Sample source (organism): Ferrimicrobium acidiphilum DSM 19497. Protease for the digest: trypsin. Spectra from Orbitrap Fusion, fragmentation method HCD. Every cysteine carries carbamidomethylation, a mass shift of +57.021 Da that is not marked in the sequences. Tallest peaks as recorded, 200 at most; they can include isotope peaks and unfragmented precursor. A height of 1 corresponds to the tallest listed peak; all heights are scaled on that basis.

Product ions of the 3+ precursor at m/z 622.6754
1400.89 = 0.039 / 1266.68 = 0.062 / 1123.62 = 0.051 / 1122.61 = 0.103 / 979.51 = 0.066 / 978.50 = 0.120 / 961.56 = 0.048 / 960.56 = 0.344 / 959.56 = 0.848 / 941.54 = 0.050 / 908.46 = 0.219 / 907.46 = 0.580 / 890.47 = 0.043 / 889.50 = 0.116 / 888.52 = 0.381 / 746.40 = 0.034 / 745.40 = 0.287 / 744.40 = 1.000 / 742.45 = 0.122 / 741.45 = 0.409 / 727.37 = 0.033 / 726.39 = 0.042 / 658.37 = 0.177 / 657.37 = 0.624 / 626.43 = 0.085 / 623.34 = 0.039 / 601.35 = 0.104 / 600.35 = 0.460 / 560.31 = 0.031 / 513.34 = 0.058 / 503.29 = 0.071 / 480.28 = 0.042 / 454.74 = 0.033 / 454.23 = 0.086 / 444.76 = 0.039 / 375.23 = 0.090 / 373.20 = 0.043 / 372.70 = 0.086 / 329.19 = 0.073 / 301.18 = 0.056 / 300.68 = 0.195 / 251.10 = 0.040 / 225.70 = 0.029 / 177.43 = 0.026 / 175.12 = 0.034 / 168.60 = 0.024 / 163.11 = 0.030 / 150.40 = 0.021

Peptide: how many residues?
Peptide length = 17 residues.

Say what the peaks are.
ion	m/z
y7	744.40
b9	959.56
y6	657.37
y8	907.46
y5	600.35
b7	741.45
b8	888.52
b9 13C	960.56
y7 13C	745.40
y8 13C	908.46
y5^2	300.68
y6 13C	658.37
b7 13C	742.45
y9	978.50
y5 13C	601.35
b10	1122.61
y3	375.23
y7^2	372.70
y8^2	454.23
b6	626.43
y6^2	329.19
y4	503.29
y9 13C	979.51
b12	1266.68
b5	513.34
y5^2 13C	301.18
b10 13C	1123.62
b9-H2O	941.54
b9 13C2	961.56
y7^2 13C	373.20
y7-H2O	726.39
b9^2	480.28
int YS	251.10
b8^2	444.76
y1	175.12
y8^2 13C	454.74
y7-NH3	727.37

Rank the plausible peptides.
KLASLLDFAYSGPQSLR (prob. 0.99)

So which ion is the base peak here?
Identity of m/z 744.40: y7 - the last 7 residues (SGPQSLR), charge 1+.

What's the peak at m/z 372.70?
The signal at m/z 372.70 is annotated y7^2: the last 7 residues (SGPQSLR), charge 2+.

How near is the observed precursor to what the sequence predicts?
By calculation the m/z is 622.6755, which means an error of -0.2 ppm.

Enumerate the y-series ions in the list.
y1, y3, y4, y5, y6, y7, y8 and y9.